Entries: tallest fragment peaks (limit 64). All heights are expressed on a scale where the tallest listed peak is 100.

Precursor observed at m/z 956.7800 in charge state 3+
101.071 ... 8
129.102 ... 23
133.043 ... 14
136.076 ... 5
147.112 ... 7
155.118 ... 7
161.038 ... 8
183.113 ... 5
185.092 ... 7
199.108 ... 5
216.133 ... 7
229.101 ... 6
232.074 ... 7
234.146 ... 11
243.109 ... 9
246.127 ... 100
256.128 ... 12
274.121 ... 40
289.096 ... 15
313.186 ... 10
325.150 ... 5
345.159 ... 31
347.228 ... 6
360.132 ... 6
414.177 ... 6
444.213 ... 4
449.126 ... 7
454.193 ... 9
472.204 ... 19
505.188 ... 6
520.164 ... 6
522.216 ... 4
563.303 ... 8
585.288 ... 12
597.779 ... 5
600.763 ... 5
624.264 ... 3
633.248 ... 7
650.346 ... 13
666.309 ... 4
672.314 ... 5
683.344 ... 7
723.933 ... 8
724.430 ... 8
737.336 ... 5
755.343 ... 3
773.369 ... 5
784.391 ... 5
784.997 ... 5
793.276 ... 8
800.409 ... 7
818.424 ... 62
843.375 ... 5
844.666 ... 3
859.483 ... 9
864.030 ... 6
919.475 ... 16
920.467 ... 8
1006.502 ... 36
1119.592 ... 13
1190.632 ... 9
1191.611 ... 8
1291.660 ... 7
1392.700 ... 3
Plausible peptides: {"C[Carbamidomethyl]IAC[Carbamidomethyl]QC[Carbamidomethyl]PSKQN[Deamidated]QTTAISTPASSEISK": 0.35, "C[Carbamidomethyl]IAC[Carbamidomethyl]QC[Carbamidomethyl]PSKQNQTTAISTPASSEISK at M+1": 0.25, "C[Carbamidomethyl]IAC[Carbamidomethyl]QC[Carbamidomethyl]PSKQNQ[Deamidated]TTAISTPASSEISK": 0.20, "C[Carbamidomethyl]IAC[Carbamidomethyl]QC[Carbamidomethyl]PSKQ[Deamidated]NQTTAISTPASSEISK": 0.20}
Organism: Homo sapiens
Assignments (top candidate):
ion	m/z
imm Q	101.071
y1-H2O	129.102
a1	133.043
y1	147.112
internal PS	185.092
internal TP	199.108
y2-H2O	216.133
internal AC[Carbamidomethyl]	232.074
y2	234.146
a2	246.127
internal PAS	256.128
b2	274.121
internal C[Carbamidomethyl]Q	289.096
internal PSK	313.186
b3	345.159
y3	347.228
internal AC[Carbamidomethyl]Q	360.132
internal C[Carbamidomethyl]QC[Carbamidomethyl]	449.126
internal PASSE	472.204
b4	505.188
internal AC[Carbamidomethyl]QC[Carbamidomethyl]	520.164
y5	563.303
internal PASSEI	585.288
b5	633.248
b6	793.276
y8-H2O	800.409
y8	818.424
y9	919.475
y10	1006.502
y11	1119.592
y12	1190.632
y13	1291.660

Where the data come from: Material from Homo sapiens was analysed. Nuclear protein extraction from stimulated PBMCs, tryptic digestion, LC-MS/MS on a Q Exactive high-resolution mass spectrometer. Cleavage enzyme: trypsin. Which fragmentation method? HCD.